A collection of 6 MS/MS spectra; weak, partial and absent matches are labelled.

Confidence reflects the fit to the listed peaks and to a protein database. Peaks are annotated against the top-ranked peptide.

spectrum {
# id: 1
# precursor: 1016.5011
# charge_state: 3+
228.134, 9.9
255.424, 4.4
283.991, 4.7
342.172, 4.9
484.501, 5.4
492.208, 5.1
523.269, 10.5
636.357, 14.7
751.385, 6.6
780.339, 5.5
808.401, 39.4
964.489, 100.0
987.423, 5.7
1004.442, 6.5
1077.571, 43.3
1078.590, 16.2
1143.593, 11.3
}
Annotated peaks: 523.269 is y(5) | 636.357 is y(6) | 751.385 is y(7) | 808.401 is y(8) | 964.489 is y(10) | 1077.571 is y(11) | 492.208 is b(4) | 1004.442 is b(8)-17
Likeliest peptide: FTENWTEIKDIEYSNVIGVGDISSTTK via the M+1 peak [fairly confident, 85%]
Calculated mass: 3045.4819 Da | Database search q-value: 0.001

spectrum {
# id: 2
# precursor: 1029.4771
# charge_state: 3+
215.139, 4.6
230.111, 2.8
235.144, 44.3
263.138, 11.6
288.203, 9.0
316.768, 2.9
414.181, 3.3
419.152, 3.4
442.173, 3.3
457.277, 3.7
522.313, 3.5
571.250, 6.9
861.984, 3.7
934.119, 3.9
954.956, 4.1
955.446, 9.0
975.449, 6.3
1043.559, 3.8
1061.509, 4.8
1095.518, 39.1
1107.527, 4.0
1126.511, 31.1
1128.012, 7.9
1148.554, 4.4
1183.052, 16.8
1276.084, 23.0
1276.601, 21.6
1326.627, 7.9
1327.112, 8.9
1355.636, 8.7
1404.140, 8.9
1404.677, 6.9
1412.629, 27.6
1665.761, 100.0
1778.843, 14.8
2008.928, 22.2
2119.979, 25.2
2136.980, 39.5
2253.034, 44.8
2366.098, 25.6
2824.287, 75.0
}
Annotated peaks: 288.203 is y(2) | 1095.518 is y(9) | 1665.761 is y(14) | 1778.843 is y(15) | 2008.928 is y(17) | 2136.980 is y(18) | 1126.511 is y(19)(2+) | 1183.052 is y(20)(2+) | 1276.084 is y(21)(2+) | 1326.627 is y(22)(2+) | 2824.287 is y(24) | 1412.629 is y(24)(2+) | 263.138 is b(2) | 2119.979 is y(18)-17 | 1404.140 is y(24)-17(2+) | 235.144 is a(2) | 230.111 is int. QT
Likeliest peptide: YVN(deam)GTWLDQTEIPSDRN(deam)SWGSFNELR [tentative, 60%]; else YVN(deam)GTWLDQTEIPSDRNSWGSFN(deam)ELR [doubtful, 10%]

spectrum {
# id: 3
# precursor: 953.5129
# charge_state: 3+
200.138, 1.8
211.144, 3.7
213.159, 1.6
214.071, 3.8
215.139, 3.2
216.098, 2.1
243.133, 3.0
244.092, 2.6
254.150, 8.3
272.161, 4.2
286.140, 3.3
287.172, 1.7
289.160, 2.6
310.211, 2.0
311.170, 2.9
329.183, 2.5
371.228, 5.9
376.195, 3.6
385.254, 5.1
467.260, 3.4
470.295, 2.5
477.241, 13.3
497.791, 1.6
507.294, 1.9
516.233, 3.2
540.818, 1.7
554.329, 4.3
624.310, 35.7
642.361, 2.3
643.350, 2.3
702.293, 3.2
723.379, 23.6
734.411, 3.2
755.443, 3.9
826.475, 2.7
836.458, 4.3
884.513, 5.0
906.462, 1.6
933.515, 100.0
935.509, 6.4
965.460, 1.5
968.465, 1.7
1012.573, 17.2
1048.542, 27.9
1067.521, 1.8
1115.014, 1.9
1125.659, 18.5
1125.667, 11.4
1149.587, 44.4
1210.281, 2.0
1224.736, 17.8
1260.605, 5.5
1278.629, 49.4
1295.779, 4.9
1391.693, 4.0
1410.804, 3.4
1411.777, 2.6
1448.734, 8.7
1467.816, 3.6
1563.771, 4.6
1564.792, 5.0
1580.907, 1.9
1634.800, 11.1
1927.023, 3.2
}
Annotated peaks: 289.160 is y(2) | 376.195 is y(3) | 477.241 is y(4) | 624.310 is y(5) | 723.379 is y(6) | 836.458 is y(7) | 933.515 is y(8) | 467.260 is y(8)(2+) | 1048.542 is y(9) | 1149.587 is y(10) | 1278.629 is y(11) | 1448.734 is y(13) | 1563.771 is y(14) | 1634.800 is y(15) | 272.161 is b(3) | 371.228 is b(4) | 470.295 is b(5) | 884.513 is b(9) | 1012.573 is b(10) | 1125.659 is b(11) | 1224.736 is b(12) | 1295.779 is b(13) | 1410.804 is b(14) | 1467.816 is b(15) | 734.411 is b(15)(2+) | 1580.907 is b(16) | 1260.605 is y(11)-18 | 254.150 is b(3)-18 | 497.791 is b(10)-18(2+) | 554.329 is b(11)-18(2+) | 211.144 is int. PI | 213.159 is int. LV | 215.139 is int. TL | 243.133 is int. LE | 244.092 is int. ADG | 286.140 is int. VAD | 287.172 is int. TK(cam) | 310.211 is int. PIV
Likeliest peptide: GTLVVTK(cam)GAQLVADGLETDPIVFTSNR [leaning, 70%]

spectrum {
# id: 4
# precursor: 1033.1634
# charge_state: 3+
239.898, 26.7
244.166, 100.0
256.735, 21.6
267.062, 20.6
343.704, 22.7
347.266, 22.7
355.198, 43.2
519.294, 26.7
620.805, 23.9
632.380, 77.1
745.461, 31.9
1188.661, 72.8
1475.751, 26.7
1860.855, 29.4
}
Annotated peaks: 244.166 is y(2) | 519.294 is y(4) | 632.380 is y(5) | 745.461 is y(6) | 1188.661 is y(11) | 1475.751 is y(14) | 355.198 is y(3)-17
Likeliest peptide: DLGSNSFLETQTVDNDGDGTADVLLFQPK via the M+1 peak [tentative, 60%]

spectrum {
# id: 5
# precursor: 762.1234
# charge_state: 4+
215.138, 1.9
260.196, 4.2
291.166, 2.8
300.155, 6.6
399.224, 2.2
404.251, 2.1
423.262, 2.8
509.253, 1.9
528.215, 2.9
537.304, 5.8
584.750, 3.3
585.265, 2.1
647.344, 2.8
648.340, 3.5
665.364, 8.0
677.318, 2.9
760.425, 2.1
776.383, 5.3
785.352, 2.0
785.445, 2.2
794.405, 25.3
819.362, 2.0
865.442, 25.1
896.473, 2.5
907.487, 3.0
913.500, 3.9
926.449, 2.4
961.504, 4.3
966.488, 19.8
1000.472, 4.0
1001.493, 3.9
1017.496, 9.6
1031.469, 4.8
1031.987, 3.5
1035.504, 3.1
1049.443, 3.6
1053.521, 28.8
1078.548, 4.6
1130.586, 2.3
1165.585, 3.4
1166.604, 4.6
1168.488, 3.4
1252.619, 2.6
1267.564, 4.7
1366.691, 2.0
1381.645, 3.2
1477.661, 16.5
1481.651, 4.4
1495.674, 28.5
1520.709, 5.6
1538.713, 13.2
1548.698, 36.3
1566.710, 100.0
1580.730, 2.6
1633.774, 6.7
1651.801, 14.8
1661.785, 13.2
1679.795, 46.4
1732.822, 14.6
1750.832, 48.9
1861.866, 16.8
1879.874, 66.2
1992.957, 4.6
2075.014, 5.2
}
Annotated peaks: -
Likeliest peptide: unknown

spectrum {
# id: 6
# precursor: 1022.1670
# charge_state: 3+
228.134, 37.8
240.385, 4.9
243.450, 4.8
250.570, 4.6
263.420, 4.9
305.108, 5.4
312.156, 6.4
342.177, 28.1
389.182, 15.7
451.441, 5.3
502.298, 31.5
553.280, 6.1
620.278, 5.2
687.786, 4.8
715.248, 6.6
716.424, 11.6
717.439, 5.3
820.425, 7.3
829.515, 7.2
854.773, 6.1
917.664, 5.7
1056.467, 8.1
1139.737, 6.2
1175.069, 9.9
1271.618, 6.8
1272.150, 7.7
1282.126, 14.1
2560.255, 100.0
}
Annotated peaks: 502.298 is y(5) | 716.424 is y(7) | 829.515 is y(8) | 2560.255 is y(23) | 228.134 is b(2) | 342.177 is b(3) | 1271.618 is y(23)-18(2+)
Likeliest peptide: NINYPNDSEDNVKEFAD(cam)NVITIGAINK [doubtful, 5%]; else NINYPND(cam)SEDNVKEFADNVITIGAINK [doubtful, 5%]; else NINYPNDSED(cam)NVKEFADNVITIGAINK [doubtful, 5%]; else NINYPNDSEDNVKE(cam)FADNVITIGAINK [doubtful, 5%]

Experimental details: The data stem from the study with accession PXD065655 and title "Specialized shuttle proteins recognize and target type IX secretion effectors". Origin (species): Flavobacterium johnsoniae. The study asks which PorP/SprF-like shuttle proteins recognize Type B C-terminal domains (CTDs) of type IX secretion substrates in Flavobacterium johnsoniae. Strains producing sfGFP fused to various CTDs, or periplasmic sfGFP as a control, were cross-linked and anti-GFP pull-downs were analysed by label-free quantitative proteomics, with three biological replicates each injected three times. Protein cleavage by trypsin. Which instrument? Q Exactive Plus. These are deconvoluted peaks, so an ion of higher charge, the precursor included, can appear at its 1+ m/z.